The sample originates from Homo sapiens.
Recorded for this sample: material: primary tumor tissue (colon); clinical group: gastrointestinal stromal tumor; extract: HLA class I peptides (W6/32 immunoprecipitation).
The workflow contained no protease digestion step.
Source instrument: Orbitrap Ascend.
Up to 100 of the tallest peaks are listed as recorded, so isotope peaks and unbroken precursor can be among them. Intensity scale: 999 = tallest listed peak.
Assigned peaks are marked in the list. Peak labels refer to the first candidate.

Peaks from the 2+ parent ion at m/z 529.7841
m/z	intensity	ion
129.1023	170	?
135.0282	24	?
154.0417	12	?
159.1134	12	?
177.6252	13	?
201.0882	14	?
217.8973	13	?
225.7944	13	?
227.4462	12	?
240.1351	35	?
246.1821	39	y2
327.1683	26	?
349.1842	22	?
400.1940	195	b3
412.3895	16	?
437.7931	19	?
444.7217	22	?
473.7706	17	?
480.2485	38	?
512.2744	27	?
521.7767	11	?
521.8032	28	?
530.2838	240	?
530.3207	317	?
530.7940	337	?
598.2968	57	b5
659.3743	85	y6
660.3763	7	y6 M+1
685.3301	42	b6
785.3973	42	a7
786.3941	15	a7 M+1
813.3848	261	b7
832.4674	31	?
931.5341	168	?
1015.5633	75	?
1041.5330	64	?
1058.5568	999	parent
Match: RQDPTSQKV
Confidence in the match: very strong
Mass error: +1.9 ppm
Intensity explained: 50%
Bond coverage: 4 of 8
Organism: Homo sapiens
Precursor neutral mass: 1057.554 Da
Order not shown by the fragments: R1-D3, P4-T5, K8-V9